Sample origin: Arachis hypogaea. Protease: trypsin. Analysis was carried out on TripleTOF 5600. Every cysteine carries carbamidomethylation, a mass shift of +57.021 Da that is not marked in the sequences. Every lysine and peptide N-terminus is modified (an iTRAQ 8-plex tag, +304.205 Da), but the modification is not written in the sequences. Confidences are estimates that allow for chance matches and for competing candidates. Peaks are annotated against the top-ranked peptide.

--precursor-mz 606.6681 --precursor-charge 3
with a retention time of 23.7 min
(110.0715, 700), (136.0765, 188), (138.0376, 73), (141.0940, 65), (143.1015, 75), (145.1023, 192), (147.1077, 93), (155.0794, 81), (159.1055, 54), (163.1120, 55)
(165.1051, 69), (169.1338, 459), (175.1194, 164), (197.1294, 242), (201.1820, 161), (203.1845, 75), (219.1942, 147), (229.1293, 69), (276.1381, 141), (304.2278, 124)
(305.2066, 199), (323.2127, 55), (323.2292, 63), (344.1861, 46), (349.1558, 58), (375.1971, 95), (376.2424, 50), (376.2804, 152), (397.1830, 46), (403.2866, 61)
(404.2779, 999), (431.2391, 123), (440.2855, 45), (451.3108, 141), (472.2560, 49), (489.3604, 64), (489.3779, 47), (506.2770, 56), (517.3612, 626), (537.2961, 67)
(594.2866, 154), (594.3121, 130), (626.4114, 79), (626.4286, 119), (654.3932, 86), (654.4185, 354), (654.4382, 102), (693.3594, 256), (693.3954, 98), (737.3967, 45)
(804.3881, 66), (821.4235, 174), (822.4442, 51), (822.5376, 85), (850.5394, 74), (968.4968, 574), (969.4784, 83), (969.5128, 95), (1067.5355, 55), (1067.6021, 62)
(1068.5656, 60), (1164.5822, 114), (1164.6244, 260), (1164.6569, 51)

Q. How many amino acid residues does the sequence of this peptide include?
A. 13 residues long.

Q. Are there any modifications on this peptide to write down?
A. Negative.

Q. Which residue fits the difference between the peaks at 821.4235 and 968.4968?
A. It works out to 147.0733, which fits phenylalanine (F) (residue mass 147.0684).

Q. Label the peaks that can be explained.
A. {"175.12": "y(1)+ +R", "431.24": "y(4)+ +GQA", "693.36": "y(6)+ +VY", "821.42": "y(7)+ +Q", "968.50": "y(8)+ +F", "1164.62": "y(10)+ +PV", "472.26": "y(12)+++ +LH", "404.28": "b(1)+ +V", "517.36": "b(2)+ +L", "654.42": "b(3)+ +H", "376.24": "b(4)++ +P", "850.54": "b(5)+ +V", "229.13": "y(2)-NH3+", "804.39": "y(7)-NH3+", "376.28": "a(1)+", "489.38": "a(2)+", "626.43": "a(3)+", "169.13": "int. PV-CO", "197.13": "int. PV", "110.07": "H immonium", "136.08": "Y immonium"}

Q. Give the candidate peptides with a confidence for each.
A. VLHPVFQVYGQAR
How sure: confident, 99%